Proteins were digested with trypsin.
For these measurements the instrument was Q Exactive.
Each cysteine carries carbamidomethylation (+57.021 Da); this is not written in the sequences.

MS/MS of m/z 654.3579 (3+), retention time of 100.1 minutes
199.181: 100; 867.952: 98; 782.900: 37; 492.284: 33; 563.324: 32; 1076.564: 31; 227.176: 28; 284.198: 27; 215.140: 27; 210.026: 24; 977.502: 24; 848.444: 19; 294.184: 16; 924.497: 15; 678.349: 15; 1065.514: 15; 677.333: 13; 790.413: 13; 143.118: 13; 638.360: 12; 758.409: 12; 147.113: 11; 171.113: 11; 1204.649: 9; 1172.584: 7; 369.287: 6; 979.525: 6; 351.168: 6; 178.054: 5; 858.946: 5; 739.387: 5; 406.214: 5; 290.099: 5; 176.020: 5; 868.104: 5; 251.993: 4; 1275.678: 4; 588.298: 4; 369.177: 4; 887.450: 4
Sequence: IIGISSDAKVEGIDAPTFK
Match probability: 99%
Elemental formula: C88H145N21O29
Calculated monoisotopic mass: 1960.0517 Da
Precursor error: +0.1 ppm
Cleavages seen: 15 of 18
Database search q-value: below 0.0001
Residues whose order the peaks leave open: S6-D7, G12-I13, P16-T17
Peak assignments: y1 at 147.113 | y2 at 294.184 | y4 at 492.284 | y5 at 563.324 | y6 at 678.349 | y8 at 848.444 | y9 at 977.502 | y10 at 1076.564 | y11 at 1204.649 | y12 at 1275.678 | y12++ at 638.360 | y14++ at 739.387 | y15++ at 782.900 | y17++ at 867.952 | y18++ at 924.497 | b2 at 227.176 | b3 at 284.198 | y17-H2O++ at 858.946 | a2 at 199.181 | int. IG-CO at 143.118 | int. IG at 171.113 | int. SSD at 290.099